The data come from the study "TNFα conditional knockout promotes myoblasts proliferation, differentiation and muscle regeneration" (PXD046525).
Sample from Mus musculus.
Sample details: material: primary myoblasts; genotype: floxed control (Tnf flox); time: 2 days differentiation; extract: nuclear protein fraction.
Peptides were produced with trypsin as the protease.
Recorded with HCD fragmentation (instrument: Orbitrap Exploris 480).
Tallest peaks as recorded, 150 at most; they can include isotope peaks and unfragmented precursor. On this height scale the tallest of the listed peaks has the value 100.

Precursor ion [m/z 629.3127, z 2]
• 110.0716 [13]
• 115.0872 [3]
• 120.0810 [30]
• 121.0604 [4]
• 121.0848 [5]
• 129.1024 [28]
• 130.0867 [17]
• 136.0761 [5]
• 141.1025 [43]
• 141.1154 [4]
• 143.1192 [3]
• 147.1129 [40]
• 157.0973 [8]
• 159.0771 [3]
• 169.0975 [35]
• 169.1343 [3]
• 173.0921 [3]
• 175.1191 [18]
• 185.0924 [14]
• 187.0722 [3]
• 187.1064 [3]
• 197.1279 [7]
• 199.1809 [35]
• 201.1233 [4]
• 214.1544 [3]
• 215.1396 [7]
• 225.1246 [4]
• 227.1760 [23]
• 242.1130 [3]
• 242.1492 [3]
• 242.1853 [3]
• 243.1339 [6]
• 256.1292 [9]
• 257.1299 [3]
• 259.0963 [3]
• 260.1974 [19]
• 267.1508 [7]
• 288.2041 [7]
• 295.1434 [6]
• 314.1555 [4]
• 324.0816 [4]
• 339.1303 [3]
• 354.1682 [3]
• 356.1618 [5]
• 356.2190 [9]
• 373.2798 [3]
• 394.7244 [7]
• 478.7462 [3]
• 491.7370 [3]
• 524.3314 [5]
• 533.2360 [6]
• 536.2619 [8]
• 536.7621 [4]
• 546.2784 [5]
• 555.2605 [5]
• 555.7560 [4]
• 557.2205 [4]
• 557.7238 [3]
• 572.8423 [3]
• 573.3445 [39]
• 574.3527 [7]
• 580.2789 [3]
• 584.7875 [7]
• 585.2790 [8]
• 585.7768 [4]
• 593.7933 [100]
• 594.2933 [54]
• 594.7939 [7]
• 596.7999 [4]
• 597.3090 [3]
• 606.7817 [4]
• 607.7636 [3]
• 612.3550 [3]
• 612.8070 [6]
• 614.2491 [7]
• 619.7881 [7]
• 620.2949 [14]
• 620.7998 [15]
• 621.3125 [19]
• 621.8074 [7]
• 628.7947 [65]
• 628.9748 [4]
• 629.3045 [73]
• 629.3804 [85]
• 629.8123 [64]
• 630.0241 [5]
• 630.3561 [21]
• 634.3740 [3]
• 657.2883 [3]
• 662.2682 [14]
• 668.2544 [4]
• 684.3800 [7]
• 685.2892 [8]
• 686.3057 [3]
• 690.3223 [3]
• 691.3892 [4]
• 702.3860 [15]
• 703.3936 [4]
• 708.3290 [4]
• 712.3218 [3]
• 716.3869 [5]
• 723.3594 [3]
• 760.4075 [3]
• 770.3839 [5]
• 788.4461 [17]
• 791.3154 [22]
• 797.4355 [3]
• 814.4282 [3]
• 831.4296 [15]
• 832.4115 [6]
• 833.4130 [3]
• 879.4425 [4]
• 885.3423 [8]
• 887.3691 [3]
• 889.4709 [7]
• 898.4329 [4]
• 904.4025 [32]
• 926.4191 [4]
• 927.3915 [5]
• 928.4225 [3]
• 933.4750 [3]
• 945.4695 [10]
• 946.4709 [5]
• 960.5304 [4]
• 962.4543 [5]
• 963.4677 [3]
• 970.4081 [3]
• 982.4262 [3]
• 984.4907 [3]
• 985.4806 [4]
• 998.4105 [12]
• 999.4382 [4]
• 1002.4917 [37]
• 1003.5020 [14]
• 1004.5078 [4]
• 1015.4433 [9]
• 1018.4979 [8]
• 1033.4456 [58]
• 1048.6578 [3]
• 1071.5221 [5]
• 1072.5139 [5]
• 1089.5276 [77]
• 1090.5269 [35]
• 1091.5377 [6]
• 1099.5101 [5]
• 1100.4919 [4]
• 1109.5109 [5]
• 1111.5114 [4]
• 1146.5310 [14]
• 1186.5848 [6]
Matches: {"APSGNEEPCLLK": "very high, 99%"}
Mods: none
Chemical formula: C53H88N14O19S
Explained intensity: 46%
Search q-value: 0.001
Organism: Mus musculus
Measured neutral mass: 1256.611 Da
Marked peaks:
- y(1), 147.1129
- y(2), 260.1974
- y(3), 373.2798
- y(5), 573.3445
- y(6), 702.3860
- y(7), 831.4296
- y(8), 945.4695
- y(9), 1002.4917
- y(10), 1089.5276
- y(11), 1186.5848
- y(11)(2+), 593.7933
- b(2), 169.0975
- b(3), 256.1292
- b(9), 885.3423
- b(11), 1111.5114
- y(1)-H2O, 129.1024
- y(1)-NH3, 130.0867
- y(2)-H2O, 242.1853
- y(6)-H2O, 684.3800
- y(9)-H2O, 984.4907
- y(10)-H2O, 1071.5221
- y(10)-H2O(2+), 536.2619
- y(11)-H2O(2+), 584.7875
- y(11)-NH3(2+), 585.2790
- b(4)-H2O, 295.1434
- b(7)-NH3, 668.2544
- a(2), 141.1025
- prec-NH3(2+), 620.7998
- int PS-CO, 157.0973
- int PS, 185.0924
- int LL-CO, 199.1809
- int LL, 227.1760
- int PSG, 242.1130
- int PCL, 314.1555
- b(3) M+1, 257.1299
- y(10)-H2O(2+) M+1, 536.7621
- y(5) M+1, 574.3527
- y(11)-NH3(2+) M+1, 585.7768
- y(11)(2+) M+1, 594.2933
- y(11)(2+) M+2, 594.7939
- y(6) M+1, 703.3936
- y(8) M+1, 946.4709
- y(9) M+1, 1003.5020
- y(9) M+2, 1004.5078
- y(10) M+1, 1090.5269
- y(10) M+2, 1091.5377